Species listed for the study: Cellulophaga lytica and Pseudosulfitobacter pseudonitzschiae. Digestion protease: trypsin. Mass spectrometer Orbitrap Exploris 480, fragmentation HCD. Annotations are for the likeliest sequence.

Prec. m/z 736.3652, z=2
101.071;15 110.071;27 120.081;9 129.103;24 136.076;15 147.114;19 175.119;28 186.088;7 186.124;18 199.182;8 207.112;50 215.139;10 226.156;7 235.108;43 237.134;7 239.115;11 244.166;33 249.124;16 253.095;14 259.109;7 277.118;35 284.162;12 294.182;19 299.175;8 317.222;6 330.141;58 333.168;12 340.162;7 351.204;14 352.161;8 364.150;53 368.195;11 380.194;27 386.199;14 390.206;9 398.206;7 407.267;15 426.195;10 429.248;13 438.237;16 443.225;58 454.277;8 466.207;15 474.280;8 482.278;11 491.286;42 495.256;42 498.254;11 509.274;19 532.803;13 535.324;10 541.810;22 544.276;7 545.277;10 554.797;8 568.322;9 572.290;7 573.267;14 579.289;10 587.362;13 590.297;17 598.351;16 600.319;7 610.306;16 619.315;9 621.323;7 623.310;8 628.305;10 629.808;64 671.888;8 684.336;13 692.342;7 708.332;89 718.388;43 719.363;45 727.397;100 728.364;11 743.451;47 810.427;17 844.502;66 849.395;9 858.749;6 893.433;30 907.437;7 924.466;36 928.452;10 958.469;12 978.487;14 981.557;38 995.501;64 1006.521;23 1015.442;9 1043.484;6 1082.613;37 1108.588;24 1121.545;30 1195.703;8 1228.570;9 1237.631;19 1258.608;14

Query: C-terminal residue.
The residue is lysine (K).

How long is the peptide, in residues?
13 residues.

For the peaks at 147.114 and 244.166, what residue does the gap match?
The two peaks differ by 97.052; this matches proline (P), residue mass 97.053.

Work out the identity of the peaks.
110.071 -> immonium H | 129.103 -> y1-H2O | 136.076 -> immonium Y | 147.114 -> y1 | 186.124 -> a2 | 226.156 -> y2-H2O | 244.166 -> y2 | 333.168 -> b3-H2O | 429.248 -> y4 | 466.207 -> b4 | 495.256 -> y9-NH3^2 | 544.276 -> y5 | 579.289 -> b5 | 629.808 -> y11^2 | 893.433 -> y8 | 928.452 -> b8 | 1006.521 -> y9 | 1043.484 -> b9 | 1121.545 -> y10 | 1228.570 -> b11 | 1258.608 -> y11

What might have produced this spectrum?
NVHDISYVDNAPK
Reliability: 99%
Could also be: -

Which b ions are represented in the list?
b4, b5, b8, b9 and b11.